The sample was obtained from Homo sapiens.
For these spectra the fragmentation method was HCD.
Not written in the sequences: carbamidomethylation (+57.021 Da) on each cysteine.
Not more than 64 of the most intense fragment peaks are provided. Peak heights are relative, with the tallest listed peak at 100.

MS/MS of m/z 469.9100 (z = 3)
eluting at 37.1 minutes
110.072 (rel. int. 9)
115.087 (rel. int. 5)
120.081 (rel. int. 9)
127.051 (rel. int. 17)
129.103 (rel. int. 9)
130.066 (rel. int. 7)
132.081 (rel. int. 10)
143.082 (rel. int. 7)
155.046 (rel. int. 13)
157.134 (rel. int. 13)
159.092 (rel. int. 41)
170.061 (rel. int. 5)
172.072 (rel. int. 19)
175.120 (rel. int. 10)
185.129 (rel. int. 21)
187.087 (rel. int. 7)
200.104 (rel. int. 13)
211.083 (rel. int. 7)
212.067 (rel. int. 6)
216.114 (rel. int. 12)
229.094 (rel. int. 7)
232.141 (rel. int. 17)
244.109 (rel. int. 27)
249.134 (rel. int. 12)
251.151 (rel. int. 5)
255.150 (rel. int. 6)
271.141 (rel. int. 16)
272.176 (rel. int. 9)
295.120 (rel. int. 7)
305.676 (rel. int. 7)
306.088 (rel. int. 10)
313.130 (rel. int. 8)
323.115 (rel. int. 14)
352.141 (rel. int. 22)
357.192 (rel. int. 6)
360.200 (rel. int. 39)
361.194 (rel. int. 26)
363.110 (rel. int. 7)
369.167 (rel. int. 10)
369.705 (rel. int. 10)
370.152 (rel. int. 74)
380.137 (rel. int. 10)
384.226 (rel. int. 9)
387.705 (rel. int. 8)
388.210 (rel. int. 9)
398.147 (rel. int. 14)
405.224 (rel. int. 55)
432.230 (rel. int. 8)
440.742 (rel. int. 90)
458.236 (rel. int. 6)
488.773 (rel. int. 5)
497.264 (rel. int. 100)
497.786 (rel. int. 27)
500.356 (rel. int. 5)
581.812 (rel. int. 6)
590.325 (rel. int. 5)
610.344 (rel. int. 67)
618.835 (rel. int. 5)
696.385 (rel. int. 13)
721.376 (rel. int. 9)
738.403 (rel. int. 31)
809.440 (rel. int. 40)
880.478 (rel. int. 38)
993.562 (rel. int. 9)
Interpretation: GNGWLAAQLHQGR
Est. probability: 90%
PTMs: none | Chemical formula: C61H94N22O17 | Cleavages seen: 11 of 12 | From protein: Transforming growth factor beta activator LRRC32 (LRRC32, Q14392) | Location: 577-589 | Organism: Homo sapiens | Stretches of unproven order: G1-N2
Fragment annotation: 110.07 (imm. H), 115.09 (int. AA-CO), 143.08 (int. AA), 155.05 (b(2)-NH3), 157.13 (int. LA-CO), 159.09 (imm. W), 172.07 (b(2)), 175.12 (y(1)), 185.13 (int. LA), 200.10 (int. AQ), 211.08 (b(3)-H2O), 212.07 (b(3)-NH3), 216.11 (int. GW-CO), 229.09 (b(3)), 232.14 (y(2)), 244.11 (int. GW), 249.13 (y(4)++), 251.15 (int. LH), 271.14 (int. AAQ), 305.68 (y(5)++), 357.19 (int. GWL), 360.20 (y(3)), 361.19 (y(6)-NH3++), 369.71 (y(6)++), 384.23 (int. LAAQ), 398.15 (b(4)-NH3), 405.22 (y(7)++), 432.23 (y(8)-NH3++), 440.74 (y(8)++), 488.77 (y(9)-NH3++), 497.26 (y(4)), 581.81 (y(10)-NH3++), 590.33 (y(10)++), 610.34 (y(5)), 618.84 (y(11)++), 721.38 (y(6)-NH3), 738.40 (y(6)), 809.44 (y(7)), 880.48 (y(8)), 993.56 (y(9))